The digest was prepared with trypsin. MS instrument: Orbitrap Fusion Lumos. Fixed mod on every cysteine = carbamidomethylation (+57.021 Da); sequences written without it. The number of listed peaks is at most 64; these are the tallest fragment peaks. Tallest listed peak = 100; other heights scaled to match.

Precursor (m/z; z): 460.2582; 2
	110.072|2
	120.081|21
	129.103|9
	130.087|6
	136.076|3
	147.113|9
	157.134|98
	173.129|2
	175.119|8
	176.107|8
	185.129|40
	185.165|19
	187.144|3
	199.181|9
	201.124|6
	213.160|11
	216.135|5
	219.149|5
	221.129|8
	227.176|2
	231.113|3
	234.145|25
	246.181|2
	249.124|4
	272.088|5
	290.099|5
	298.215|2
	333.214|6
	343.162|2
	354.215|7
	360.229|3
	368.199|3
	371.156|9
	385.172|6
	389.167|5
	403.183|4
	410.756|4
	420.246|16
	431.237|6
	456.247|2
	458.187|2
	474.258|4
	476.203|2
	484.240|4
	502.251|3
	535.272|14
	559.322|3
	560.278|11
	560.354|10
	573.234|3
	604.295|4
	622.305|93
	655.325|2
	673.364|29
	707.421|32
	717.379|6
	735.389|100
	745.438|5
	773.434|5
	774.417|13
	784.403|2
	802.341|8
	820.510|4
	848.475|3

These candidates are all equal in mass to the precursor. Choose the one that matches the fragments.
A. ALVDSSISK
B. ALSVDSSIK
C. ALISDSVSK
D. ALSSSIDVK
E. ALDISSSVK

C
Matches among the b and y ions: 6 for A, 5 for B, 11 for C, 6 for D and 8 for E.

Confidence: high
Annotation: y1 (147.113), y2 (234.145), y3 (333.214), y4 (420.246), y5 (535.272), y6 (622.305), y7 (735.389), y7++ (368.199), y8 (848.475), b2 (185.129), b3 (298.215), y1-H2O (129.103), y1-NH3 (130.087), y2-H2O (216.135), y6-H2O (604.295), y7-H2O (717.379), a2 (157.134), int IS-CO (173.129), int LI-CO (199.181), int IS (201.124), int LI (227.176), int SDS-H2O (272.088), int SDS (290.099), int SDSV (389.167), int ISDS (403.183)
Looks chimeric with: FTLEQQR/2 at m/z 461.24, with y1 (175.119), b2 (249.124), y3 (431.237), y4 (560.278), y5 (673.364), y6 (774.417)